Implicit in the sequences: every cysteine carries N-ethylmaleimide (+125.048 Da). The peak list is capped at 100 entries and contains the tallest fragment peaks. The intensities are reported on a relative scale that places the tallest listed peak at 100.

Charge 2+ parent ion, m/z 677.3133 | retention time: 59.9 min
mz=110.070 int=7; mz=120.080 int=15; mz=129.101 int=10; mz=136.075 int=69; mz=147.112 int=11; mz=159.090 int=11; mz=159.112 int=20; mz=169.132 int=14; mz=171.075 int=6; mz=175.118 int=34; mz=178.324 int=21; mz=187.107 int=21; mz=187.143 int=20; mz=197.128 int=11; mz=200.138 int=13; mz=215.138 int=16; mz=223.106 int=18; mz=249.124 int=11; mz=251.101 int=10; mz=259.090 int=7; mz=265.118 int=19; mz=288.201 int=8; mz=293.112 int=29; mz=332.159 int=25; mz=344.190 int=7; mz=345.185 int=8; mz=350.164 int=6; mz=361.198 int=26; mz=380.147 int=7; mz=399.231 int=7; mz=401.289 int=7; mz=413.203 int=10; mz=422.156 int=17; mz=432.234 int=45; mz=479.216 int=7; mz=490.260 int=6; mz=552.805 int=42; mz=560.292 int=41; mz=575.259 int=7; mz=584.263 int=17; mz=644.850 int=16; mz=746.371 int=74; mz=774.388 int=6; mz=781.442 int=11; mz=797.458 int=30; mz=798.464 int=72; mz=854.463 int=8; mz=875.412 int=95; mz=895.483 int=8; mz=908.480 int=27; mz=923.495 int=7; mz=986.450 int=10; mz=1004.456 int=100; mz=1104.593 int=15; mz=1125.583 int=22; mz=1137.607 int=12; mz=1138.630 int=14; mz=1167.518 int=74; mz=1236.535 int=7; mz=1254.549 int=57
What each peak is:
175.118 y1
361.198 y2
432.234 y3
560.292 y4
746.371 y5
875.412 y6
1004.456 y7
1167.518 y8
584.263 y8^2
1254.549 y9
187.107 b2
479.216 b4
986.450 y7-H2O
575.259 y8-H2O^2
1236.535 y9-H2O
332.159 b3-H2O
159.112 a2
223.106 int SY-CO
251.101 int SY
259.090 int EE
265.118 int YE-CO
293.112 int YE
380.147 int SYE
422.156 int YEE
136.075 immonium Y
159.090 immonium W
Putative IDs: {"VSYEEWQAWR": "very strong"}
Modifications: none; Chemical formula: C63H84N16O18; Monoisotopic mass: 1352.6149 Da; Mass error: -2.1 ppm; Matched intensity: 63%; Bonds covered: 9 of 9; Measured neutral mass: 1352.612 Da

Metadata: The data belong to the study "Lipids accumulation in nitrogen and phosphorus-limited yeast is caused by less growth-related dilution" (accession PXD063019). The study's record names Yarrowia lipolytica and Rhodotorula toruloides. Sample details: strain: IFO0880; material: cells; method: label-free data-dependent acquisition, Orbitrap Fusion Lumos. The peptides result from digestion with trypsin. These are HCD spectra.